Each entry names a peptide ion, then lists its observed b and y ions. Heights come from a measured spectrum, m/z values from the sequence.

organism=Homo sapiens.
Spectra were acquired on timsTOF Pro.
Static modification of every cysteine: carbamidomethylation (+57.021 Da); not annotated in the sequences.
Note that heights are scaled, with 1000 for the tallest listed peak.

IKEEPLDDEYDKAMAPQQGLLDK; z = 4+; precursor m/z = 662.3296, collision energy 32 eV
1. 262.140;397 y2
2. 299.166;457 b5++
3. 371.229;473 b3
4. 375.224;516 y3
5. 449.753;587 y8++
6. 485.272;440 y9++
7. 488.308;299 y4
8. 500.271;533 b4
9. 535.256;397 b9++
10. 545.329;1000 y5
11. 597.324;332 b5
12. 673.388;391 y6
13. 674.301;283 b11++
14. 710.408;440 b6
15. 738.349;402 b12++
16. 773.867;500 b13++
17. 801.446;304 y7
18. 825.435;402 b7
19. 839.387;467 b14++
20. 874.906;533 b15++
21. 898.499;408 y8
22. 911.438;418 y16++
23. 968.951;522 y17++
24. 969.536;255 y9
25. 1051.491;71 b18++
26. 1080.002;103 b19++
27. 1347.595;277 b11

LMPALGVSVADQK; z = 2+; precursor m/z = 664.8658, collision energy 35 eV
1. 275.171;607 y2
2. 342.185;359 b3
3. 390.198;724 y3
4. 413.222;255 b4
5. 461.235;814 y4
6. 526.306;759 b5
7. 560.304;634 y5
8. 583.327;179 b6
9. 647.336;869 y6
10. 746.404;1000 y7
11. 769.428;455 b8
12. 803.426;903 y8
13. 916.510;683 y9
14. 987.547;76 y10
15. 1054.560;131 b11
16. 1084.600;421 y11

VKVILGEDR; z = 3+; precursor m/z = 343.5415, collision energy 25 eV
1. 228.171;353 b2
2. 290.146;706 y2
3. 370.239;632 b7++
4. 419.188;294 y3
5. 440.323;603 b4
6. 476.210;1000 y4
7. 589.294;110 y5
8. 702.378;618 y6

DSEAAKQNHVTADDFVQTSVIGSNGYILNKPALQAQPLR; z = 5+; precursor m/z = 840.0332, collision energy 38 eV
1. 288.203;408 y2
2. 332.109;599 b3
3. 385.256;408 y3
4. 403.146;675 b4
5. 413.251;522 y7++
6. 474.183;548 b5
7. 491.223;350 b9++
8. 513.314;497 y4
9. 540.757;1000 b10++
10. 561.343;516 y10++
11. 584.352;535 y5
12. 591.281;573 b11++
13. 618.365;956 y11++
14. 626.799;580 b12++
15. 674.907;707 y12++
16. 684.313;542 b13++
17. 712.410;388 y6
18. 730.337;420 b7
19. 731.449;962 y13++
20. 741.826;611 b14++
21. 812.980;350 y14++
22. 815.361;713 b15++
23. 825.494;414 y7
24. 841.491;357 y15++
25. 844.380;605 b8
26. 864.895;548 b16++
27. 896.531;363 y8
28. 928.924;535 b17++
29. 942.029;516 y17++
30. 970.539;771 y18++
31. 979.448;420 b18++
32. 981.438;458 b9
33. 993.584;458 y9
34. 1027.081;630 y19++
35. 1072.498;344 b20++
36. 1076.615;382 y20++
37. 1080.507;395 b10
38. 1120.131;369 y21++
39. 1157.551;299 b22++
40. 1181.555;580 b11
41. 1235.722;293 y11
42. 1348.806;318 y12
43. 1461.890;293 y13